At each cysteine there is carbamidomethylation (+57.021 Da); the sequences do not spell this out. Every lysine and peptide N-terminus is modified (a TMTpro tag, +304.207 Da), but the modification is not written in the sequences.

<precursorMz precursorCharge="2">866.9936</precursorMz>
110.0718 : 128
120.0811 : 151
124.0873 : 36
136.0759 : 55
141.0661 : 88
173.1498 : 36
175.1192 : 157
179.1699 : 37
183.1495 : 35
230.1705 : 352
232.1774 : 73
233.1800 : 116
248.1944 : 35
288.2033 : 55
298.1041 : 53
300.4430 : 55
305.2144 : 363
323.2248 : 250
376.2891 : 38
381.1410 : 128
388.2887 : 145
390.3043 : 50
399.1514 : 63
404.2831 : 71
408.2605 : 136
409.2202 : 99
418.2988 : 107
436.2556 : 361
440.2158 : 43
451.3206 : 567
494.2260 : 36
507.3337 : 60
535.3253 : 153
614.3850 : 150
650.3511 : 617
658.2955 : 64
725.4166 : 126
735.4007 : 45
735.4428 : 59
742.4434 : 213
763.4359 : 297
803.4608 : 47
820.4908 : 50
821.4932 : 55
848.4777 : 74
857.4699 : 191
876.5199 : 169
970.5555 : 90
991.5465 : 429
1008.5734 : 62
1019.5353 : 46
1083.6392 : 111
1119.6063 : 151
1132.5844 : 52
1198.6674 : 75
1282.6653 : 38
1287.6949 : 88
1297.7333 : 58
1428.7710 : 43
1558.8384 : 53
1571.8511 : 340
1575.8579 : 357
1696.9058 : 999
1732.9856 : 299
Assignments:
* 451.3206 = y1 +K
* 614.3850 = y2 +Y
* 742.4434 = y3 +Q
* 857.4699 = y4 +D
* 970.5555 = y5 +L
* 1083.6392 = y6 +L
* 1198.6674 = y7 +D
* 1297.7333 = y8 +V
* 436.2556 = b1 +M
* 535.3253 = b2 +V
* 650.3511 = b3 +D
* 763.4359 = b4 +L
* 876.5199 = b5 +L
* 991.5465 = b6 +D
* 1119.6063 = b7 +Q
* 1282.6653 = b8 +Y
* 725.4166 = y3-17
* 408.2605 = a1
* 507.3337 = a2
* 735.4428 = a4
* 1732.9856 = prec
* 136.0759 = Imm-Y
* 305.2144 = intact tag
Suggested sequence: MVDLLDQYK (very high)
Modifications: only the fixed ones; Cleavages seen: 8 of 8; Precursor neutral mass: 1731.973 Da; Specificity: one end was not made by the enzyme

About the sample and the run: The biological material was derived from Homo sapiens. Proteins were digested with trypsin. Source instrument: Q Exactive HF-X. Processing: isotope clusters collapsed and converted to charge 1; other peaks left as measured.